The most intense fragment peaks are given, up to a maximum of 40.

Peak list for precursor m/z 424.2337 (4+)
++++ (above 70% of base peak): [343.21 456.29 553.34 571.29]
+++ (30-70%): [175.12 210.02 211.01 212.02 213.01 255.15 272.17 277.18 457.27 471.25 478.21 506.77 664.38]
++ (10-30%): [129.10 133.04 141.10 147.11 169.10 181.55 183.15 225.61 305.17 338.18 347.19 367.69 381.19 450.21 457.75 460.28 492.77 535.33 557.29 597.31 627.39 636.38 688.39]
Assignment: PADGHPRPLAEPLAPR
Probability correct: 99%
Elemental formula: C75H120N24O21 | Theoretical neutral mass: 1692.9060 Da | Bonds covered: 9 of 15 | Protein match: Beta-1,3-N-acetylglucosaminyltransferase lunatic fringe (LFNG, Q8NES3) | Protein positions: 98-113 | Residues the ladder does not order: P1-A2, D3-H5, P6-L9
Ions assigned:
a2: 141.10
b2: 169.10
y1: 175.12
y2-NH3: 255.15
y2: 272.17
y5^2: 277.18
b10^3: 338.18
y3: 343.21
b11^3: 381.19
a5: 450.21
y4: 456.29
b9^2: 471.25
b5: 478.21
b10^2: 506.77
y5: 553.34
b11^2: 571.29
y6-H2O: 664.38

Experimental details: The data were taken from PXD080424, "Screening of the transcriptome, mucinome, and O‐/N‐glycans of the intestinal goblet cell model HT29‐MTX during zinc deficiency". The sample analysed here came from Homo sapiens. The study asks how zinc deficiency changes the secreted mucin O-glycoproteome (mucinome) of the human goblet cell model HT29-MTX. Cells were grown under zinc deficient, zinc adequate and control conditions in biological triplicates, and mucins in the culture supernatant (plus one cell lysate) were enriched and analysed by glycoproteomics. Protease for the digest: trypsin. Instrument and fragmentation method: Orbitrap Eclipse, HCD.